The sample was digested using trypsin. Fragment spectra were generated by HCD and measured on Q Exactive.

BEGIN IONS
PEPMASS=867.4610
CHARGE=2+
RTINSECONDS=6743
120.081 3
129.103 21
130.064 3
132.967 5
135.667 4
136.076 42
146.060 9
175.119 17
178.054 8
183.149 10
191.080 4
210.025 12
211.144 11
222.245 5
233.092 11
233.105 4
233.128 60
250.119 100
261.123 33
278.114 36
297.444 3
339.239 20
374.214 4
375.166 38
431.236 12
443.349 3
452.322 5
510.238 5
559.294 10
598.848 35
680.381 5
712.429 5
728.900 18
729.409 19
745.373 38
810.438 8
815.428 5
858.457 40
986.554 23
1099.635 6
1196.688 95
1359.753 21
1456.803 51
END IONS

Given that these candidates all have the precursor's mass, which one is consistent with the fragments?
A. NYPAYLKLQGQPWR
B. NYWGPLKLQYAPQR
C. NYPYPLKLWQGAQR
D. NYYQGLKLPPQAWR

Choose C, NYPYPLKLWQGAQR.

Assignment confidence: confident
Identified fragments: {"immonium Y": 136.076, "y1+": 175.119, "internal-PL-CO": 183.149, "internal-PL": 211.144, "internal-YP-CO": 233.128, "a2+": 250.119, "internal-YP": 261.123, "b2+": 278.114, "internal-PLK": 339.239, "y3+": 374.214, "b3+": 375.166, "y4+": 431.236, "internal-PLKL": 452.322, "y5+": 559.294, "y10++": 598.848, "y11++": 680.381, "y12++": 728.900, "y6+": 745.373, "y13++": 810.438, "y7+": 858.457, "y8+": 986.554, "y9+": 1099.635, "y10+": 1196.688, "y11+": 1359.753, "y12+": 1456.803}